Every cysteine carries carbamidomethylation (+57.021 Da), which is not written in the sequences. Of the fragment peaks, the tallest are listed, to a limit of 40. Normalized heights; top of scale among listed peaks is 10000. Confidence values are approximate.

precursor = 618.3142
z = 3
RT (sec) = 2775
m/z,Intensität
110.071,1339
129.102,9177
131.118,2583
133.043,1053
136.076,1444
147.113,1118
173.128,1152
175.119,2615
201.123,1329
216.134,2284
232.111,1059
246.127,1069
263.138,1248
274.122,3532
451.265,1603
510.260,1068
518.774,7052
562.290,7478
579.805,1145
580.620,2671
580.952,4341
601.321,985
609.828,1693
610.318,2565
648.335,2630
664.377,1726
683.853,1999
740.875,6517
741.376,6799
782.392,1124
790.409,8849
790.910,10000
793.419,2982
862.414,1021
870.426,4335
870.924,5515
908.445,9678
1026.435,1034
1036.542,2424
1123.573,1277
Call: ICVNAHEAVRPTGLCR (confidence 90%)
Formula: C76H129N27O23S2
Calculated mass: 1851.9196 Da
Mass error: +0.6 ppm
Matched intensity: 50%
Order not fixed by the main ion series: E7-C15
Peak assignments:
ion	m/z
H immonium	110.071
C(cam) immonium	133.043
y1	175.119
a2	246.127
b2	274.122
y10(2+)	579.805
y15(3+)	580.620
y15(3+) M+1	580.952
y11(2+)	648.335
y12(2+)	683.853
y13(2+)	740.875
y13(2+) M+1	741.376
y14(2+)	790.409
y14(2+) M+1	790.910
y15(2+)	870.426
y15(2+) M+1	870.924

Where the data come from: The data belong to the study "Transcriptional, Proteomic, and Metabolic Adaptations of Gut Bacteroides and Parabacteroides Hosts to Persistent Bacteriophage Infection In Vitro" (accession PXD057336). Proteolysis was carried out with trypsin. How were the spectra acquired? On Orbitrap Exploris 480, using HCD.